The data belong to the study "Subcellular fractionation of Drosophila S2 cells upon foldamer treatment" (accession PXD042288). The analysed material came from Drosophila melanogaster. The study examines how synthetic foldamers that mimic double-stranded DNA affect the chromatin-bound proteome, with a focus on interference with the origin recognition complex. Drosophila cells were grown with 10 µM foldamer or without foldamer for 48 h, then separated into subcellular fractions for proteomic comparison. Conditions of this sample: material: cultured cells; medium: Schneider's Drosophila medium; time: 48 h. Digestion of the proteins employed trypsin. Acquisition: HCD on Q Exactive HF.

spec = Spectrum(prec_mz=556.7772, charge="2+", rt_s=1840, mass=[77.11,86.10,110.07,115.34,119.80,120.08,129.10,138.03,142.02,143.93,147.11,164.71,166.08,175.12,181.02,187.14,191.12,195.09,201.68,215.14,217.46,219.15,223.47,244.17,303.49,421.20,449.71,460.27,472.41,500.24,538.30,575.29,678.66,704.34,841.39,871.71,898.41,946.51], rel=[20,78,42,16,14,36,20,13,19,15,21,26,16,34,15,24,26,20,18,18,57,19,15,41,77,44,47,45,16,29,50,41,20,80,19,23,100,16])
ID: LTGHEDWVR
Reliability: secure, 99%
Alternative assignments: none close
Modifications: none; Elemental formula: C49H73N15O15; Calculated monoisotopic mass: 1111.5411 Da; Error: -1.1 ppm; Explained intensity: 54%; Backbone bonds with an ion: 7 of 8; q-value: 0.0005; Protein: Elongator complex protein 2 (Elp2, Q7K4B3); Location: 201-209; Organism: Drosophila melanogaster; Precursor neutral mass: 1111.540 Da; Residues the ladder does not order: W7-V8
Peaks accounted for: y(7) 898.41; y(5) 704.34; Imm-L/I 86.10; y(7)^2+ 449.71; y(3) 460.27; y(6)^2+ 421.20; Imm-H 110.07; a(3) 244.17; y(4) 575.29; y(1) 175.12; y(8)^2+ 500.24; a(2) 187.14; GH internal 195.09; y(6) 841.39; b(2) 215.14